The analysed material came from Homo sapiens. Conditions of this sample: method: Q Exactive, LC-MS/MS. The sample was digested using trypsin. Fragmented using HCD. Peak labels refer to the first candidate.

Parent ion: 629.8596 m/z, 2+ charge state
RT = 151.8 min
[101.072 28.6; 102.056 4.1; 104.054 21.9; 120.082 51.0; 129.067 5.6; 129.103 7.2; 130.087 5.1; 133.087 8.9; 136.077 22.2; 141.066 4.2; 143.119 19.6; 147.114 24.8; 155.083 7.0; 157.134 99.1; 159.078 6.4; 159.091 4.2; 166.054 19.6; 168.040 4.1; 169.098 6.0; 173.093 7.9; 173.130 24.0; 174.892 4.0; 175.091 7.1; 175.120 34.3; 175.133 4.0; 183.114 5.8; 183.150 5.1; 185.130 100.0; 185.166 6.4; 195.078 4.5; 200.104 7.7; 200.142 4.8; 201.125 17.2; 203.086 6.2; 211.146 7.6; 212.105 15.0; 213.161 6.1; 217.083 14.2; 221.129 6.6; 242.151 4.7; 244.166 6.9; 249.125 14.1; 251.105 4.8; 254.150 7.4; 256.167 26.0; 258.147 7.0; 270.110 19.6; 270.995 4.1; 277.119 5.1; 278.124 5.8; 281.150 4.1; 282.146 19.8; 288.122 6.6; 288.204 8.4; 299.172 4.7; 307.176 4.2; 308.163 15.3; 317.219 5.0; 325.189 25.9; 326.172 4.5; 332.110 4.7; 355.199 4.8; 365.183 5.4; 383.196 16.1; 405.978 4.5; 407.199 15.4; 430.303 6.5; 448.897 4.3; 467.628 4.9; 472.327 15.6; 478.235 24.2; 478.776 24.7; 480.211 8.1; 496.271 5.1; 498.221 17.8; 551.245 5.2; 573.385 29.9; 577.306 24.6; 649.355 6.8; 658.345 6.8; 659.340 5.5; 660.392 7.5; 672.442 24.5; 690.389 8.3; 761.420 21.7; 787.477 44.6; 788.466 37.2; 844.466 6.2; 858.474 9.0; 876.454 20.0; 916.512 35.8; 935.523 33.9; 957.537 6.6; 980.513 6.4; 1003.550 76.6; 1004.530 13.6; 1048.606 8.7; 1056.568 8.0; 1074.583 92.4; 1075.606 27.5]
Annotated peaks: 102.056 [E immonium], 157.134 [a2], 175.120 [y1], 185.130 [b2], 256.167 [b3], 270.110 [int(ASE-H2O)], 288.122 [int(ASE)], 288.204 [y2], 325.189 [b4-H2O], 332.110 [int(SED)], 472.327 [y4], 672.442 [y6], 787.477 [y7], 916.512 [y8], 1003.550 [y9], 1056.568 [y10-H2O], 1074.583 [y10]
Match: ALASEDVTALLR
Probability correct: 0.99
PTMs: none | Chemical formula: C54H95N15O19 | Calculated monoisotopic mass: 1257.6929 Da | Mass error: +9.4 ppm | Explained intensity: 40% | Bond coverage: 8 of 11 | Protein match: Lysine-specific demethylase 5D (KDM5D, Q9BY66) | Protein positions: 1282-1293 | Protein's organism: Homo sapiens | Residues the ladder does not order: A1-L2, V7-T8, A9-L10